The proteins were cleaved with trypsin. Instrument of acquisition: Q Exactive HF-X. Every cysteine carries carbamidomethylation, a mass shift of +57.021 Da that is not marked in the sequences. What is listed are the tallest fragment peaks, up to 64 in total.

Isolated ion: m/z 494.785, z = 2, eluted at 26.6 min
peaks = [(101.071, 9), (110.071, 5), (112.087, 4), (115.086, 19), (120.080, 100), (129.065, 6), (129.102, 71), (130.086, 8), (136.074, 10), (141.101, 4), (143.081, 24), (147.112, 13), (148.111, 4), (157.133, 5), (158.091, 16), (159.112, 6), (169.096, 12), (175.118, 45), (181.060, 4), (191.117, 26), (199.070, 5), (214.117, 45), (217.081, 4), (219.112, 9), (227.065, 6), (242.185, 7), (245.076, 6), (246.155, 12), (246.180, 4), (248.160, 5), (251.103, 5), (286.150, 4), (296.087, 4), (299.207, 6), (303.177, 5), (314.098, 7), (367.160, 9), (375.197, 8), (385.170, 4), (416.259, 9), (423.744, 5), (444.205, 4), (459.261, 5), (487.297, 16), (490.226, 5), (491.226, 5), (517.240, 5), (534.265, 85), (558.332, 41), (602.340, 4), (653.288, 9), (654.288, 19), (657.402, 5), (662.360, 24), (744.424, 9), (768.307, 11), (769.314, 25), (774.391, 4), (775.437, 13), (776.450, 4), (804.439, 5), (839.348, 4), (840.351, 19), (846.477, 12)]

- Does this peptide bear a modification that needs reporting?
  No modifications to list.

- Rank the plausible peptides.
  AAALKPFDR [high, 99%]

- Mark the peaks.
  175.118 [y1], 534.265 [y4], 662.360 [y5], 775.437 [y6], 846.477 [y7], 423.744 [y7^2], 459.261 [y8^2], 143.081 [b2], 214.117 [b3], 158.091 [y1-NH3], 517.240 [y4-NH3], 115.086 [a2], 242.185 [internal-LK], 112.087 [imm(R-NH3)], 120.080 [imm(F)]
Further peaks fit a co-eluting peptide: FADYDEAR, 2+, precursor 493.71. Ions: 219.112 [b2], 246.155 [y2], 375.197 [y3], 490.226 [y4], 653.288 [y5], 768.307 [y6], 839.348 [y7]